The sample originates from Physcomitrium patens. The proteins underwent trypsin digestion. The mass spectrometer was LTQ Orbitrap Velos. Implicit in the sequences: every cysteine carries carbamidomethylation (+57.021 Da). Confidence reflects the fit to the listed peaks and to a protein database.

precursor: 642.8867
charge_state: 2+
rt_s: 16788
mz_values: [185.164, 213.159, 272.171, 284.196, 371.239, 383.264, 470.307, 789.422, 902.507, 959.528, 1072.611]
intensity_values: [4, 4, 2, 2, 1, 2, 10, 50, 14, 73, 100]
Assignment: IVLGLFGDVVPR
How sure: 99%
Monoisotopic mass: 1283.7602 Da; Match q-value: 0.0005; Protein match: Peptidyl-prolyl cis-trans isomerase (LOC112276657, A0A2K1IG64); Location: 101-112; Species: Physcomitrium patens; Observed mass: 1283.759 Da
Peak annotations:
m/z 272.171: y2
m/z 371.239: y3
m/z 470.307: y4
m/z 789.422: y7
m/z 902.507: y8
m/z 959.528: y9
m/z 1072.611: y10
m/z 213.159: b2
m/z 383.264: b4
m/z 185.164: a2
m/z 284.196: int. LGL